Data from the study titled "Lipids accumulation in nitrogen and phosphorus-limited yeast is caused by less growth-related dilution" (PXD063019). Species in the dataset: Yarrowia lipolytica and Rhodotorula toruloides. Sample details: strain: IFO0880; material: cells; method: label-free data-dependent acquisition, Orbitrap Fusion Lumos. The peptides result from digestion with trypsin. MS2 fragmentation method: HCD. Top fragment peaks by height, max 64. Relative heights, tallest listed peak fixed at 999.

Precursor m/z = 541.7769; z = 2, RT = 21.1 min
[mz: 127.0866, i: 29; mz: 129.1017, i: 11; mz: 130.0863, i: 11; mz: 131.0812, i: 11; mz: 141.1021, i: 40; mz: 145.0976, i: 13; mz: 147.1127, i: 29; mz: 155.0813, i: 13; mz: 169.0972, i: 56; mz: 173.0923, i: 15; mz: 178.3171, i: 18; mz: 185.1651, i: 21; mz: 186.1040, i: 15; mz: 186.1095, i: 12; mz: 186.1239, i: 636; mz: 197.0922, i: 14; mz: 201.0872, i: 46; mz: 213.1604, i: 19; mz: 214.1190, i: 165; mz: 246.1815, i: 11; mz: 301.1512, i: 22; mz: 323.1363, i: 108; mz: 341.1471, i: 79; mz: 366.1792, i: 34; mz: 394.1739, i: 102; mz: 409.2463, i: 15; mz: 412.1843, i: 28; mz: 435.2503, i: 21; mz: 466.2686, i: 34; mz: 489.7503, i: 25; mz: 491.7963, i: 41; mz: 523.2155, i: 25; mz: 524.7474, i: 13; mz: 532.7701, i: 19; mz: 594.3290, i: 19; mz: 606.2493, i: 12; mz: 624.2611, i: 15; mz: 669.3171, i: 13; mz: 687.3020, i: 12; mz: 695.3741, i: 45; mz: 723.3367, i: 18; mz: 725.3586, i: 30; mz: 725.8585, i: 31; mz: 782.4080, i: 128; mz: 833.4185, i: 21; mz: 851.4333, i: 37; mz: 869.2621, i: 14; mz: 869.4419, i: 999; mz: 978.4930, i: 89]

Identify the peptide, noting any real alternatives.
NVSSTQGYVK
How sure: 99%

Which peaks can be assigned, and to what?
129.10 y1-H2O; 130.09 y1-NH3; 147.11 y1; 186.12 a2; 197.09 b2-NH3; 214.12 b2; 246.18 y2; 301.15 b3; 409.25 y3; 466.27 y4; 532.77 precursor-H2O++; 594.33 y5; 695.37 y6; 782.41 y7; 851.43 y8-H2O; 869.44 y8